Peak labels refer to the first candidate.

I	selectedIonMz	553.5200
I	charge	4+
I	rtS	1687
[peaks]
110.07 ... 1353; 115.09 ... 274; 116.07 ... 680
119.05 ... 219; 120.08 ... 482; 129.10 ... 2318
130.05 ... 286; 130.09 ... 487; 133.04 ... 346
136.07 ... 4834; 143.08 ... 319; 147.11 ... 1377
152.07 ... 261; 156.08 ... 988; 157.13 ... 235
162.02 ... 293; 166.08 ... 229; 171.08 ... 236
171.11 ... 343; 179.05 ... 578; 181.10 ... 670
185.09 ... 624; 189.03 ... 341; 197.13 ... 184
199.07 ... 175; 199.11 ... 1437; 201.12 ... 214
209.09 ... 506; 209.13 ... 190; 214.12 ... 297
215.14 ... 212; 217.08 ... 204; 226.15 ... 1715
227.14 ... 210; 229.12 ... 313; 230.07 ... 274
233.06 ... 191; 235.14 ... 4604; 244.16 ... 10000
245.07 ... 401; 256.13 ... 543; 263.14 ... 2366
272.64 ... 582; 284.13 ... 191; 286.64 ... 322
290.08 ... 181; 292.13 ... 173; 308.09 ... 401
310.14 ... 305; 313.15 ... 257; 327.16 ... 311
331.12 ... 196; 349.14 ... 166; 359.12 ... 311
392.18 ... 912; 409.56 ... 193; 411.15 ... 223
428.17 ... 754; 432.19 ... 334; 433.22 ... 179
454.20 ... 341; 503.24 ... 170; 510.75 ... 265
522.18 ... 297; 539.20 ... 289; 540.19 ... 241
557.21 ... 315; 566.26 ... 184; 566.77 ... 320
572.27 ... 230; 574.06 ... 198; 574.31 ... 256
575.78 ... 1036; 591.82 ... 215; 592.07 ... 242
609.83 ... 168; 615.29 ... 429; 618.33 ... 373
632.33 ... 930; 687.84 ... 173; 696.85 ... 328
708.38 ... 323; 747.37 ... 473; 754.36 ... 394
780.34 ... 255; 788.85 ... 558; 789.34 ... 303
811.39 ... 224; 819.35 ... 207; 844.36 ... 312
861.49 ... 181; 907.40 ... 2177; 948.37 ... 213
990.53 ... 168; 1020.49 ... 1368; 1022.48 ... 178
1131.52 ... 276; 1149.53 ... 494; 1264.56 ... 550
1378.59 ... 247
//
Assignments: 147.11 y1 +K; 244.16 y2 +P; 861.49 y7; 990.53 y8 +E; 575.78 y9^2 +C(+57.02); 632.33 y10^2 +I; 696.85 y11^2 +E; 754.36 y12^2 +D; 503.24 y12^3; 811.39 y13^2 +N; 263.14 b2 +YV; 392.18 b3 +E; 819.35 b7; 129.10 y1-18; 130.09 y1-17; 226.15 y2-18; 227.14 y2-17; 566.77 y9-18^2; 687.84 y11-18^2; 572.27 b5-18; 235.14 a2; 171.11 int PT-28; 181.10 int PT-18; 199.11 int PT; 201.12 int VE-28; 217.08 int DE-28; 229.12 int VE; 230.07 int ND; 245.07 int DE; 290.08 int C(+57.02)E; 313.15 int PTN; 331.12 int TND; 359.12 int NDE; 428.17 int PTND; 557.21 int PTNDE; 120.08 immonium F; 133.04 immonium C(cam); 136.07 immonium Y
Peptide: YVEPTNDEIC(+57.02)EAFRKDPK 90%
Mods: carbamidomethylation on C10
Molecular formula: C96H147N25O33S
Calculated mass: 2210.0314 Da
Intensity explained: 63%
Cleavages seen: 11 of 17
Neutral mass: 2210.051 Da
Order not fixed by the main ion series: Y1-V2, P4-T5, A12-D16

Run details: The sample originates from Homo sapiens. Sample conditions: material: urine; clinical group: healthy; extract: endogenous peptide fraction (ultrafiltrate); fraction: fraction 7-9; method: LC-MS/MS, Q Exactive. Peptide fragmentation: HCD.